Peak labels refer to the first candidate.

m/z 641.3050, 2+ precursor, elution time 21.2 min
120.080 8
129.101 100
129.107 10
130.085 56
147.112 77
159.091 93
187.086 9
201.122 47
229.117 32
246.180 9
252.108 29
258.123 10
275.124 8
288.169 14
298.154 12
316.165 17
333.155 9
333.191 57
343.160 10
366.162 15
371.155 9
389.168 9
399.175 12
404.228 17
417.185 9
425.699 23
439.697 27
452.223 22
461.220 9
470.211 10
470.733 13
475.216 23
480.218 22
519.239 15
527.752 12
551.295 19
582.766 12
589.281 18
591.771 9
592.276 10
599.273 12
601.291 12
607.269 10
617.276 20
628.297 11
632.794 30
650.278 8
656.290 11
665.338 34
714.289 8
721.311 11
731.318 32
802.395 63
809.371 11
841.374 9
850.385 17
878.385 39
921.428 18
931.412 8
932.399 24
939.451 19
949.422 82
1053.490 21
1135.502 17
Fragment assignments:
120.080	imm F
129.101	y_1-H2O+
130.085	y_1-NH3+
147.112	y_1+
159.091	imm W
201.122	a_2+
229.117	b_2+
252.108	int(NH)
258.123	int(AW)
275.124	int(HH)
316.165	y_2-NH3+
333.155	int(NFA)
333.191	y_2+
343.160	b_3+
366.162	b_6++
389.168	int(NHH)
399.175	int(HNF)
404.228	y_3+
439.697	b_7++
452.223	a_4+
470.211	int(HNFA)
475.216	b_8++
480.218	b_4+
551.295	y_4+
582.766	y_9-H2O++
589.281	a_5+
591.771	y_9++
592.276	y_9++ 13C
617.276	b_5+
632.794	p-NH3++
665.338	y_5+
714.289	b_6-NH3+
731.318	b_6+
802.395	y_6+
850.385	a_7+
878.385	b_7+
921.428	a_8+
931.412	b_8-H2O+
932.399	b_8-NH3+
939.451	y_7+
949.422	b_8+
1053.490	y_8+
1135.502	b_9+
Peptide call: VENHHNFAWK [confident, 99%]
Modified residues: none | Chemical formula: C59H80N18O15 | Monoisotopic mass: 1280.6051 Da | Precursor error: -7.5 ppm | Explained intensity: 83% | Bonds covered: 9 of 9 | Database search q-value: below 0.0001 | Protein: 3'-phosphate/5'-hydroxy nucleic acid ligase (Fjoh_4745, A5FAM4) | Neutral mass: 1280.595 Da

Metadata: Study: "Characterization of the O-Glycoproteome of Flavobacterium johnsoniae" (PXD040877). The biological material was derived from Flavobacterium johnsoniae UW101. Experimental condition: strain: UW101; material: soluble fraction; extract: SDS-PAGE gel bands, trypsin digest. The protein sample was treated with trypsin for digestion. MS/MS acquired on Orbitrap Fusion Lumos.